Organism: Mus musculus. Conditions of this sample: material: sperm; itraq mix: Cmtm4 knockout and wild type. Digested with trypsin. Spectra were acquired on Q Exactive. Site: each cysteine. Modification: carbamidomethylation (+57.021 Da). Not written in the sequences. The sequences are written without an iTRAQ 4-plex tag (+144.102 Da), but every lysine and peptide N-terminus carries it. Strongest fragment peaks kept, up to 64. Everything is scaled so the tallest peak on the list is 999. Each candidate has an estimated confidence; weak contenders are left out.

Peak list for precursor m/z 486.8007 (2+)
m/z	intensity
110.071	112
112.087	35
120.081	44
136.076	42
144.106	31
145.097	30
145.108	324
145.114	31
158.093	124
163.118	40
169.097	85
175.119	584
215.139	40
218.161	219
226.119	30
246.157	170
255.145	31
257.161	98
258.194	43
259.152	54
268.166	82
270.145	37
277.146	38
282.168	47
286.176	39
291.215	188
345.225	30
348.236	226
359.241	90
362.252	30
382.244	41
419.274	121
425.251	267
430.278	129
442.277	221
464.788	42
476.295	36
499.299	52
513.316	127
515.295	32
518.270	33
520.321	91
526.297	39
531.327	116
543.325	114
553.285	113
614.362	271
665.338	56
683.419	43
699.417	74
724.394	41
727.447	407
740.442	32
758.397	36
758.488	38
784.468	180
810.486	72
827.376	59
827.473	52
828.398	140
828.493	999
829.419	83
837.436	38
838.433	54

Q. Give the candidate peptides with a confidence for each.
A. TLATPAVR - 99%

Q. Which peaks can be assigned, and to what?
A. 112.087 [R-NH3 immonium], 145.108 [tag ion], 158.093 [y1-NH3], 169.097 [internal PA], 175.119 [y1], 218.161 [a1], 246.157 [b1], 257.161 [y2-NH3], 268.166 [internal PAV], 270.145 [internal ATP], 286.176 [internal LAT], 345.225 [y3], 359.241 [b2], 425.251 [y4-NH3], 430.278 [b3], 442.277 [y4], 513.316 [b4-H2O], 526.297 [y5-NH3], 531.327 [b4], 543.325 [y5], 614.362 [y6], 699.417 [b6], 727.447 [y7]